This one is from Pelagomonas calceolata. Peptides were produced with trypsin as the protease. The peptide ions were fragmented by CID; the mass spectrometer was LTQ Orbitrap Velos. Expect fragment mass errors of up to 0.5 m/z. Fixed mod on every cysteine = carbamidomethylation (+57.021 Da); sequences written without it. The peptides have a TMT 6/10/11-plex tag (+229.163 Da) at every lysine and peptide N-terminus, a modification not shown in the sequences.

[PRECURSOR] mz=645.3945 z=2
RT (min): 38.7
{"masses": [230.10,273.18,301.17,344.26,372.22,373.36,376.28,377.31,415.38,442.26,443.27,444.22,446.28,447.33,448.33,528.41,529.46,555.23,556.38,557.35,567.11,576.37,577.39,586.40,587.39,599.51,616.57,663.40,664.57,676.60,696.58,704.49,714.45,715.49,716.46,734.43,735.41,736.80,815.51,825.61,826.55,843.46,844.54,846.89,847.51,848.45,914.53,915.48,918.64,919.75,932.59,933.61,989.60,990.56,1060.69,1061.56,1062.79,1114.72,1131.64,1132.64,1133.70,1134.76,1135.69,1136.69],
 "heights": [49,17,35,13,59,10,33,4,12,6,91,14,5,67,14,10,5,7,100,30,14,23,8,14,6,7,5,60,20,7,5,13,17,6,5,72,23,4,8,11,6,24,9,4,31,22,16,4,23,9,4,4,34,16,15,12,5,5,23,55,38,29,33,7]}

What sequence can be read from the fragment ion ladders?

From precursor m/z 645.3945 and charge 2+, the neutral mass comes to 1288.774 Da.

y series from the C-terminal end, starting value H2O + H+ (19.018):
y1 376.28: +357.26 = K(+229.16)
y2 447.33: +71.05 = A
y3 576.37: +129.04 = E
y4 663.40: +87.03 = S
y5 734.43: +71.03 = A
y6 847.51: +113.08 = L/I
y7 918.64: +71.13 = A
y8 989.60: +70.96 = A
MH+ minus the last y ion: 300.18 = A with the terminal +229.16

The b series goes from the N-terminus, and its starting value is a proton (1.007):
b1 301.17: +300.16 = A with the terminal +229.16
b2 372.22: +71.05 = A
b3 443.27: +71.05 = A
b4 556.38: +113.11 = L/I
b6 714.45: +158.07 = a gap that could be A + S, or G + T
b7 843.46: +129.01 = E
b8 914.53: +71.07 = A
Remaining mass between the last b ion and MH+ - H2O: 357.24 = K(+229.16)

The peptide matched here is AAALASEAK; its mass is calculated as 1288.776 Da. Telling L from I takes more than these masses.

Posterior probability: 99%
Annotated peaks: 556.38 is b4; 443.27 is b3; 734.43 is y5; 447.33 is y2; 663.40 is y4; 372.22 is b2; 301.17 is b1; 989.60 is y8; 376.28 is y1; 847.51 is y6; 557.35 is b4 isotope; 843.46 is b7; 735.41 is y5 isotope; 918.64 is y7; 576.37 is y3; 848.45 is y6 isotope; 664.57 is y4 isotope; 273.18 is a1; 714.45 is b6; 990.56 is y8 isotope; 914.53 is b8; 448.33 is y2 isotope; 444.22 is b3 isotope; 344.26 is a2; 415.38 is a3 or y6-H2O++; 528.41 is a4; 373.36 is b2 isotope; 919.75 is y7 isotope; 844.54 is b7 isotope; 577.39 is y3 isotope; 815.51 is a7; 599.51 is a5; 715.49 is b6 isotope; 696.58 is b6-H2O; 915.48 is b8 isotope; 377.31 is y1 isotope